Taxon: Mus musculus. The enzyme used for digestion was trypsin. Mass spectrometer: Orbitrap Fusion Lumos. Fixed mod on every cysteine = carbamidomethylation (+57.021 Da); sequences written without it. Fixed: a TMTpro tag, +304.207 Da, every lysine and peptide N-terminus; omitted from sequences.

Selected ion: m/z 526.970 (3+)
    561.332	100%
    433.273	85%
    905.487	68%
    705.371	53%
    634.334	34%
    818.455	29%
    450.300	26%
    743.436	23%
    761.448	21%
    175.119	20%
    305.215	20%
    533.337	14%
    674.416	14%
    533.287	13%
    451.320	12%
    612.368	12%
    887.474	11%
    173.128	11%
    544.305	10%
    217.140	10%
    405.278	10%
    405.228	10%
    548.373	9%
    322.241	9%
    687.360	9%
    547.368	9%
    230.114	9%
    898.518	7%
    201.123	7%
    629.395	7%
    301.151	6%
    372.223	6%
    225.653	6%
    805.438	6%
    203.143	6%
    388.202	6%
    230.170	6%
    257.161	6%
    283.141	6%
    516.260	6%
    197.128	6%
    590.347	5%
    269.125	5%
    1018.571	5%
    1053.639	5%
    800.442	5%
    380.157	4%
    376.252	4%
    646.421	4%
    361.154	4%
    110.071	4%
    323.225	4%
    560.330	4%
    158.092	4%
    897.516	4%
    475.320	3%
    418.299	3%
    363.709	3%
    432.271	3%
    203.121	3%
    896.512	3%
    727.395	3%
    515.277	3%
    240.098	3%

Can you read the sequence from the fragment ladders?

Given a precursor m/z of 526.970 and a charge of 3+, the neutral mass equals 1577.888 Da.

y series, read from the C-terminus, starting from water plus a proton (19.018):
y1 175.119: +156.101 = R
y3 405.228: +230.109 = perhaps E + T, or M + V (order unknown)
y4 533.287: +128.059 = Q
y5 634.334: +101.047 = T
y6 705.371: +71.037 = A
y7 818.455: +113.084 = L/I
y8 905.487: +87.032 = S
y9 1018.571: +113.084 = L/I
Step from the final y ion to the whole peptide (MH+): 560.32 = tentatively Q + Q, after taking off the terminal +304.21

b series, read from the N-terminus, beginning at a proton (1.007):
b1 433.273: +432.266 = Q with the terminal +304.21
b2 561.332: +128.059 = Q
b3 674.416: +113.084 = L/I
b4 761.448: +87.032 = S

These steps get as far as QQLSLATQ{230.109}R, leaving the gaps open. L = Leu or Ile.

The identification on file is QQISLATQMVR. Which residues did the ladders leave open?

230.109: MV, 230.109 by calculation
Whole peptide: calculated 1577.888 Da, measured 1577.888.

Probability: 99%
Identified fragments: 175.119 y1; 405.228 y3; 533.287 y4; 634.334 y5; 705.371 y6; 818.455 y7; 905.487 y8; 1018.571 y9; 433.273 b1; 561.332 b2; 674.416 b3; 761.448 b4; 158.092 y1-17; 257.161 y2-17; 388.202 y3-17; 515.277 y4-18; 516.260 y4-17; 687.360 y6-18; 800.442 y7-18; 887.474 y8-18; 544.305 b2-17; 743.436 b4-18; 405.278 a1; 533.337 a2; 646.421 a3; 173.128 internal IS-28; 201.123 internal IS; 230.114 internal TQ; 283.141 internal ATQ-18; 301.151 internal ATQ; 361.154 internal TQM; 305.215 cleaved tag